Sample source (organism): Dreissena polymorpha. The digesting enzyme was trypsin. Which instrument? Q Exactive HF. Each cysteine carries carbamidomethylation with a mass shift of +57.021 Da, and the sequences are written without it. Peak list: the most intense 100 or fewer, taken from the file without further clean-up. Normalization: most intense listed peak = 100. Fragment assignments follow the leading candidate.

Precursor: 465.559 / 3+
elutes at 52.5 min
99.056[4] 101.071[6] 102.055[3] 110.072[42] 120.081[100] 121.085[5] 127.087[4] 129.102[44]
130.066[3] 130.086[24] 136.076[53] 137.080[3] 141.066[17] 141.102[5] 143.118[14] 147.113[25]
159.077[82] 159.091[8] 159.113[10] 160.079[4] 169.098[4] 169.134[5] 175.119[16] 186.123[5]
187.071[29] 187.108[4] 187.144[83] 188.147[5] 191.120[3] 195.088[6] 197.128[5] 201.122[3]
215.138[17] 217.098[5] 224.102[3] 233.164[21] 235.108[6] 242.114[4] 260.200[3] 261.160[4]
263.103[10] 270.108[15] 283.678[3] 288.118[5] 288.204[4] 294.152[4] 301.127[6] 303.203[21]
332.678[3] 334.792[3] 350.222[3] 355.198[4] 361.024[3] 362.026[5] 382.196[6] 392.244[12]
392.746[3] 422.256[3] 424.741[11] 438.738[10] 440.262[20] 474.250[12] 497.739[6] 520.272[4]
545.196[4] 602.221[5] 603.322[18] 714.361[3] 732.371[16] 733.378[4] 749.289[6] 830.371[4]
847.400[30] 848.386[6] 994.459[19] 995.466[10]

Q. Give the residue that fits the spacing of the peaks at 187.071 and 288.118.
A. Gap of 101.047 observed, consistent with residue mass 101.048 for threonine (T).

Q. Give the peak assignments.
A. 147.113 -> y1 +K, 303.203 -> y3 +GV, 440.262 -> y4 +H, 603.322 -> y5 +Y, 732.371 -> y6 +E, 847.400 -> y7 +D, 994.459 -> y8 +F, 497.739 -> y8²⁺, 187.071 -> b2 +DA, 288.118 -> b3 +T, 129.102 -> y1-H2O, 130.086 -> y1-NH3, 714.361 -> y6-H2O, 830.371 -> y7-NH3, 270.108 -> b3-H2O, 159.077 -> a2, 187.144 -> int. TL-CO, 195.088 -> int. HG, 197.128 -> int. TL-H2O, 215.138 -> int. TL, 233.164 -> int. LF-CO, 235.108 -> int. FD-CO, 261.160 -> int. LF, 263.103 -> int. FD, 301.127 -> int. YH, 545.196 -> int. DEYH, 102.055 -> immonium E, 110.072 -> immonium H, 120.081 -> immonium F, 136.076 -> immonium Y, 121.085 -> immonium F M+1, 137.080 -> immonium Y M+1, 160.079 -> a2 M+1, 188.147 -> int. TL-CO M+1, 733.378 -> y6 M+1, 995.466 -> y8 M+1

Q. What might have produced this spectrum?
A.
  DATLFDEYHGVK: 99%